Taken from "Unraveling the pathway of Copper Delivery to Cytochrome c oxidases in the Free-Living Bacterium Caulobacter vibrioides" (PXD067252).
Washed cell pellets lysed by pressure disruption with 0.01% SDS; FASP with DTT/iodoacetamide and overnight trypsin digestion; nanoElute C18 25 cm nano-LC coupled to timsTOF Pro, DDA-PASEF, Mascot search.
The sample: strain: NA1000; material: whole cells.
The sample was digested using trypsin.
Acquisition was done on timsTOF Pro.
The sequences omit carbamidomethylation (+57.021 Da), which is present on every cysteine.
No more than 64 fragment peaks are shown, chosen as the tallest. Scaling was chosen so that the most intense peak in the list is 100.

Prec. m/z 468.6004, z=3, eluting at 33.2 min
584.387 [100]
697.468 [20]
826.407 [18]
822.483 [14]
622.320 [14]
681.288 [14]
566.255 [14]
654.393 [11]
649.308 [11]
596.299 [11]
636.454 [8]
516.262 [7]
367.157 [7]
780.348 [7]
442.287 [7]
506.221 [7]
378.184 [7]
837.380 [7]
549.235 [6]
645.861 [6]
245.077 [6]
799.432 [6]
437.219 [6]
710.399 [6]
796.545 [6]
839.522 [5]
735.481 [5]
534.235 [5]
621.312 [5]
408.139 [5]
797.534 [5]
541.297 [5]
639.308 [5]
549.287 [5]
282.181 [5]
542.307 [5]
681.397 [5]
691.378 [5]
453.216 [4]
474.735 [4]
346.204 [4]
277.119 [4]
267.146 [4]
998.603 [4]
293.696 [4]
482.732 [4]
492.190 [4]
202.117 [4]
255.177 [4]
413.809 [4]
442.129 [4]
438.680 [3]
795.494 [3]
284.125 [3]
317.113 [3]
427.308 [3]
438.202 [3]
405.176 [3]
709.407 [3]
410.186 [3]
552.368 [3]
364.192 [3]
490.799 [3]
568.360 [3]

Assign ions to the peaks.
584.387: y5+ | 697.468: y6+ +L | 796.545: y7+ +V | 442.287: y8++ +S | 998.603: y9+ +N(+0.98) | 645.861: y11++ +YE | 490.799: y9-H2O++ | 282.181: int(LPA) | 408.139: int(YEN(+0.98))

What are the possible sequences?
IYEN(+0.98)SVLPALKR
Confidence in the match: confident, 98%

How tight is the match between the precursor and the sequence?
The expected m/z is 468.6013, making the error -1.9 ppm.

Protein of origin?
Conserved hypothetical cytosolic protein (CCNA_01139, A0A0H3C6K4), residues 246 to 257.

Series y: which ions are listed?
y5, y6, y7, y8, y9 and y11.

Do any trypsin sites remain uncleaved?
Yes, 1: after K11.